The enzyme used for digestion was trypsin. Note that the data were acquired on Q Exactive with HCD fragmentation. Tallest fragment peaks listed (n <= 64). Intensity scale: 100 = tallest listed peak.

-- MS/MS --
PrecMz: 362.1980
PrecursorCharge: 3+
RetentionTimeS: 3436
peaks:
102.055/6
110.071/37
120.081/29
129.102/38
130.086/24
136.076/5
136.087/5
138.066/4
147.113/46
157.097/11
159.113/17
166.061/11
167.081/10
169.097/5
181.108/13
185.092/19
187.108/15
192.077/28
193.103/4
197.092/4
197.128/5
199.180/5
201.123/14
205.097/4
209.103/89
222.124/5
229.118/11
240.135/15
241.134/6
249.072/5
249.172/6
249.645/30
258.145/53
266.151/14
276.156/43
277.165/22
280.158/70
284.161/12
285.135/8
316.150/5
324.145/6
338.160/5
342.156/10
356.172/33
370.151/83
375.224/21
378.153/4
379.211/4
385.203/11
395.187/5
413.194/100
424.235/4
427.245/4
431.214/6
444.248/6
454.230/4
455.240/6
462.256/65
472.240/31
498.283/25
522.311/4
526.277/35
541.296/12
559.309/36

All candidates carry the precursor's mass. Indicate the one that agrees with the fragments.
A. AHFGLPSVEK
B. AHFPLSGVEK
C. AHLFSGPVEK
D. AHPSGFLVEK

AHFGLPSVEK, choice A. Matches among the b and y ions: 10 for A, 5 for B, 4 for C and 4 for D.

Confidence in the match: near certain
Interpreted peaks: {"immonium E": 102.055, "immonium H": 110.071, "immonium F": 120.081, "y1-18": 129.102, "y1-17": 130.086, "y1": 147.113, "int(PS-28)": 157.097, "int(SV-28)": 159.113, "int(PS-18)": 167.081, "int(SV-18)": 169.097, "a2": 181.108, "int(PS)": 185.092, "int(SV)": 187.108, "int(VE-28)": 201.123, "int(FG)": 205.097, "b2": 209.103, "int(VE)": 229.118, "y2-18": 258.145, "int(PSV-18)": 266.151, "y2": 276.156, "y5^2": 280.158, "int(PSV)": 284.161, "int(HF)": 285.135, "int(SVE)": 316.150, "b3-18": 338.160, "int(HFG)": 342.156, "b3": 356.172, "y3": 375.224, "b4-18": 395.187, "b4": 413.194, "y4-18": 444.248, "int(HFGL)": 455.240, "y4": 462.256, "a5": 498.283, "b5": 526.277, "y5-18": 541.296, "y5": 559.309}